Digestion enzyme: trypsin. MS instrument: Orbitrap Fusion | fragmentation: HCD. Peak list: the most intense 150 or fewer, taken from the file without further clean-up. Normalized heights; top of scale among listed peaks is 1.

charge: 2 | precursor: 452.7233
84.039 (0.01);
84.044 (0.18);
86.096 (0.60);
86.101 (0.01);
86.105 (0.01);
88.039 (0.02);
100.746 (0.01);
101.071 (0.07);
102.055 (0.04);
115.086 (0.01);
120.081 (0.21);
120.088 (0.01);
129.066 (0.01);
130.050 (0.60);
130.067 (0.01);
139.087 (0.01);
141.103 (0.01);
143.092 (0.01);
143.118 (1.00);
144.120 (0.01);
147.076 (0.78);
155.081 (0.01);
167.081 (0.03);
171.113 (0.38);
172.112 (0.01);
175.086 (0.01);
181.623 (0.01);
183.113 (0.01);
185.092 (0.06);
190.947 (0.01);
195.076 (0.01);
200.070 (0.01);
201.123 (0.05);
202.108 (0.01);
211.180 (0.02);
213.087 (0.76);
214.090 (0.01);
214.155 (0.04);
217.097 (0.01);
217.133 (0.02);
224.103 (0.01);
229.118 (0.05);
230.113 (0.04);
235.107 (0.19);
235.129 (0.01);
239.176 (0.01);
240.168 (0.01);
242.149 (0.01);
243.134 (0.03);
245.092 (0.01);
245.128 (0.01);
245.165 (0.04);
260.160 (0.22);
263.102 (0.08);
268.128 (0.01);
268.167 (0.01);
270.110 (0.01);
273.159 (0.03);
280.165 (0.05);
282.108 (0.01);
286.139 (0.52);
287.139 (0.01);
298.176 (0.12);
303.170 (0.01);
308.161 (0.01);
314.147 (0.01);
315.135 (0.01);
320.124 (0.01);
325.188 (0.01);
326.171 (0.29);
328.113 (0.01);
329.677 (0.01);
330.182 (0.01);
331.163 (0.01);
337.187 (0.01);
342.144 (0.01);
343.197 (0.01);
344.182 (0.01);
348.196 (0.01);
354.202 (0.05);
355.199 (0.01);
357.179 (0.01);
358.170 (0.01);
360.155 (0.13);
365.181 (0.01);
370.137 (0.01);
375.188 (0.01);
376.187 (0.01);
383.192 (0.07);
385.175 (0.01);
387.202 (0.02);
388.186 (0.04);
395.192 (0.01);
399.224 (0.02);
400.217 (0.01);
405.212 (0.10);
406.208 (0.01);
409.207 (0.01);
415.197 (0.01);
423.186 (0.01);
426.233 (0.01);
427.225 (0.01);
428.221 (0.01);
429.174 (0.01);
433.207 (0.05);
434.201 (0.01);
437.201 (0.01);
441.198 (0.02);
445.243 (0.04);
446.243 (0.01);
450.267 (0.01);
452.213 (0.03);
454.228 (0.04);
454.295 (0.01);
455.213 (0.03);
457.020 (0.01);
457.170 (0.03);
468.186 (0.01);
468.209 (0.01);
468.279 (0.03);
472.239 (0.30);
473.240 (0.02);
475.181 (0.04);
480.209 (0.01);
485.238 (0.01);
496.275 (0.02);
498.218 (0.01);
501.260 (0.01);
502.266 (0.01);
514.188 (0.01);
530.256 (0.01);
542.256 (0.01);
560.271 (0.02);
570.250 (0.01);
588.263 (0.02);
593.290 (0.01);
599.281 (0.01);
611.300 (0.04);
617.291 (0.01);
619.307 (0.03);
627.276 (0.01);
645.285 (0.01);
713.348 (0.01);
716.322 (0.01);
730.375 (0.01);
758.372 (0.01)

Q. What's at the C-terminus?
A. Glutamine [Q].

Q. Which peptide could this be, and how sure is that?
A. GLDFPDIQ - 0.99

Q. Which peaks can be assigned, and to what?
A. 84.044 immonium Q-NH3 | 86.096 immonium L/I | 88.039 immonium D | 101.071 immonium Q | 120.081 immonium F | 129.066 y1-H2O | 130.050 y1-NH3 | 143.118 a2 | 144.120 a2 isotope | 147.076 y1 | 171.113 b2 | 185.092 PD-CO internal | 201.123 LD-CO internal | 213.087 PD internal | 214.090 PD internal isotope | 217.133 FP-CO internal | 229.118 LD internal | 235.107 DF-CO internal | 242.149 y2-H2O | 243.134 y2-NH3 | 245.128 FP internal | 260.160 y2 | 263.102 DF internal | 268.128 b3-H2O | 286.139 b3 | 326.171 PDI internal | 357.179 y3-H2O | 360.155 DFP internal | 375.188 y3 | 376.187 LDF internal | 405.212 a4 | 415.197 b4-H2O | 433.207 b4 | 454.228 y4-H2O | 455.213 y4-NH3 | 472.239 y4 | 473.240 LDFP internal | 475.181 DFPD internal | 502.266 a5 | 530.256 b5 | 617.291 a6 | 619.307 y5 | 627.276 b6-H2O | 645.285 b6 | 716.322 y6-H2O | 730.375 a7 | 758.372 b7

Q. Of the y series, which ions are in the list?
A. y1, y2, y3, y4 and y5.

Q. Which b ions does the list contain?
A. b2, b3, b4, b5, b6 and b7.

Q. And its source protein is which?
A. Putative DEAD-box ATP-dependent RNA helicase 43 (RH43, Q9SZB4), residues 411 to 418 (shared; other genes: 6).

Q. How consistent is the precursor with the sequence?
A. -1.9 ppm, based on a calculated m/z of 452.7242.